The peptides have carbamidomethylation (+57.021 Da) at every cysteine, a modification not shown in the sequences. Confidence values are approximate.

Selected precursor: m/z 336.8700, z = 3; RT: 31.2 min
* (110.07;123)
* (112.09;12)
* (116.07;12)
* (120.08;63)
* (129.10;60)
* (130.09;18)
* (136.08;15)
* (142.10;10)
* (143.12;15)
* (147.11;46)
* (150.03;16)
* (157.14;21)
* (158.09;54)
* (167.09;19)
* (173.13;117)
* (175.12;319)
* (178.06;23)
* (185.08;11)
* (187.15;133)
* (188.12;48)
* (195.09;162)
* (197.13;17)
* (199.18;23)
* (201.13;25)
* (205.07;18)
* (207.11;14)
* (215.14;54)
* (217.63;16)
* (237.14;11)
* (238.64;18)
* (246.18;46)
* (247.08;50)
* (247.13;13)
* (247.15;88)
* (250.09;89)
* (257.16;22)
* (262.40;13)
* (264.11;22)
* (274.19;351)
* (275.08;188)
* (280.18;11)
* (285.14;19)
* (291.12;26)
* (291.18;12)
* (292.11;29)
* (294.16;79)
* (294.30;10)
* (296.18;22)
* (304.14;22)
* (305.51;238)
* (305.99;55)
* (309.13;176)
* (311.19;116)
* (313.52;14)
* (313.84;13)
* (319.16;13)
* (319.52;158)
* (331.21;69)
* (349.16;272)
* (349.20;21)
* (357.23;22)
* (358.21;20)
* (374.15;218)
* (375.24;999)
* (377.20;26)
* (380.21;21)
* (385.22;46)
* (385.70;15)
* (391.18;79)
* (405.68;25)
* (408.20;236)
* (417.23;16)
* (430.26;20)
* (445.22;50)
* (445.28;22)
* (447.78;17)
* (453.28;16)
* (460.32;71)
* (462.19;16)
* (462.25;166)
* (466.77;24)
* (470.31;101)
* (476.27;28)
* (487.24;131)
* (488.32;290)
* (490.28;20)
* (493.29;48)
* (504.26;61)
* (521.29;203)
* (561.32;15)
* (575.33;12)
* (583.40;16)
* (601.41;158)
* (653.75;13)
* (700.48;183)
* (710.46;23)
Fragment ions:
y1 +R: 175.12
y2 +V: 274.19
y3 +T: 375.24
y3 2+: 188.12
y4 +L: 488.32
y5 +L: 601.41
y6 +V: 700.48
y8 2+ +GH: 447.78
b3 +NGH: 309.13
b4 +V: 408.20
b5 +L: 521.29
y1-NH3: 158.09
y2-NH3: 257.16
y3-H2O: 357.23
y3-NH3: 358.21
y4-H2O: 470.31
y5-H2O: 583.40
b3-H2O: 291.12
b3-NH3: 292.11
b4-NH3: 391.18
b5-NH3: 504.26
a4: 380.21
a5: 493.29
int GH-CO: 167.09
int TV-CO: 173.13
int LT-CO: 187.15
int GH: 195.09
int LT-H2O: 197.13
int TV: 201.13
int LT: 215.14
int HV: 237.14
int GHV: 294.16
Imm-H: 110.07
Imm-R-NH3: 112.09
First choice: NGHVLLTVR
ID confidence: fairly high, 90%
Alternative assignments: none in contention
Modifications: none; Calculated monoisotopic mass: 1007.5876 Da; Explained intensity: 59%; Bond coverage: 7 of 8; Species: Homo sapiens

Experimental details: The sample was prepared from Homo sapiens. Proteins were digested with trypsin. Fragmentation mode: HCD.